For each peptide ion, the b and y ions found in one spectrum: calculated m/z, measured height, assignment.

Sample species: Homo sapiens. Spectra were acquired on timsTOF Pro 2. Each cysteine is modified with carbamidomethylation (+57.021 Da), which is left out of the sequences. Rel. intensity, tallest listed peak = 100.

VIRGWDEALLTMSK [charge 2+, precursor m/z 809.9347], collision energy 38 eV
[213.160,31] b2
[234.145,49] y2
[365.185,70] y3
[369.261,12] b3
[466.233,100] y4
[579.317,32] y5
[612.362,17] b5
[692.401,33] y6
[727.389,23] b6
[763.438,9] y7
[856.431,6] b7
[892.481,17] y8
[927.468,41] b8
[1007.508,15] y9
[1040.552,24] b9
[1153.636,69] b10
[1193.587,33] y10
[1250.609,24] y11
[1254.684,14] b11
[1385.725,29] b12
[1472.757,13] b13

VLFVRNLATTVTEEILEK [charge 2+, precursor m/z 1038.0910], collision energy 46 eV
[276.155,41] y2
[389.239,100] y3
[502.324,36] y4
[615.398,65] b5
[631.366,59] y5
[760.409,67] y6
[842.525,37] b7
[861.456,59] y7
[913.562,75] b8
[960.525,55] y8
[1014.609,41] b9
[1061.573,53] y9
[1115.657,43] b10
[1162.620,48] y10
[1214.726,43] b11
[1315.773,52] b12
[1444.816,27] b13
[1573.858,43] b14

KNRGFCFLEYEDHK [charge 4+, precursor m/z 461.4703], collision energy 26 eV
[264.624,24] y4²⁺
[284.172,41] y2
[302.172,37] b5²⁺
[346.156,15] y5²⁺
[382.187,41] b6²⁺
[399.199,23] y3
[399.246,19] b3
[455.721,92] b7²⁺
[456.268,25] b4
[467.219,17] y7²⁺
[512.263,40] b8²⁺
[528.241,23] y4
[540.753,27] y8²⁺
[576.785,27] b9²⁺
[603.336,24] b5
[658.316,19] b10²⁺
[691.305,100] y5
[763.367,24] b6
[820.347,58] y6
[910.435,9] b7
[933.431,2] y7
[1023.519,11] b8
[1152.562,10] b9

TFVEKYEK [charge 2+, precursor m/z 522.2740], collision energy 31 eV
[249.123,64] b2
[276.155,64] y2
[439.219,100] y3
[567.314,54] y4
[696.356,66] y5
[768.393,67] b6
[795.425,60] y6
[897.435,42] b7
[942.493,58] y7

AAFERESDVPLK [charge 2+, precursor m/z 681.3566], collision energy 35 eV
[357.250,71] y3
[456.318,70] y4
[704.336,50] b6
[791.368,47] b7
[906.395,100] b8
[1005.464,61] b9
[1072.563,37] y9
[1102.516,22] b10
[1215.600,35] b11

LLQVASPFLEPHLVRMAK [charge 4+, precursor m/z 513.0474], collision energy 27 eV
[355.234,33] b3
[427.755,19] y7²⁺
[454.302,24] b4
[476.281,56] y8²⁺
[525.340,28] b5
[540.803,42] y9²⁺
[597.345,100] y10²⁺
[604.360,22] y5
[612.372,23] b6
[670.879,23] y11²⁺
[717.444,47] y6
[719.405,65] y12²⁺
[762.921,24] y13²⁺
[798.440,24] y14²⁺
[854.503,16] y7
[951.556,14] y8
[1080.598,17] y9
[1098.619,26] b10

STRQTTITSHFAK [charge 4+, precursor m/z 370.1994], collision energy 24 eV
[251.642,58] y4²⁺
[338.175,37] b6²⁺
[345.188,20] b3
[365.218,42] y3
[402.224,53] y7²⁺
[473.247,20] b4
[502.277,23] y4
[503.272,27] y9²⁺
[574.294,13] b5
[589.309,61] y5
[675.342,25] b6
[690.357,100] y6
[803.441,41] y7

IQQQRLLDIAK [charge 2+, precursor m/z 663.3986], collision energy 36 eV
[218.150,51] y2
[242.150,36] b2
[331.234,100] y3
[446.261,69] y4
[498.267,39] b4
[559.345,27] y5
[654.368,29] b5
[672.429,23] y6
[767.452,57] b6
[828.530,8] y7
[880.536,66] b7
[956.589,32] y8
[995.563,45] b8
[1084.647,28] y9
[1108.647,50] b9
[1179.684,21] b10
[1212.706,11] y10

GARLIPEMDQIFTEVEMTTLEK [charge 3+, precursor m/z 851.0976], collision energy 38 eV
[389.239,41] y3
[490.287,69] y4
[492.253,57] b9²⁺
[511.335,88] b5
[556.282,71] b10²⁺
[590.792,45] y10²⁺
[591.335,50] y5
[608.388,24] b6
[612.824,77] b11²⁺
[664.326,48] y11²⁺
[686.358,49] b12²⁺
[720.868,60] y12²⁺
[722.375,32] y6
[736.882,94] b13²⁺
[737.430,38] b7
[784.897,21] y13²⁺
[801.403,37] b14²⁺
[850.937,37] b15²⁺
[851.418,100] y7
[868.471,24] b8
[915.459,39] b16²⁺
[950.486,42] y8
[980.979,42] b17²⁺
[983.498,37] b9
[1020.979,67] y17²⁺
[1031.503,30] b18²⁺
[1079.529,41] y9
[1111.556,46] b10
[1138.569,37] b20²⁺
[1180.577,59] y10
[1203.090,45] b21²⁺
[1224.641,41] b11
[1327.645,41] y11
[1371.709,10] b12
[1440.729,19] y12
[1472.757,36] b13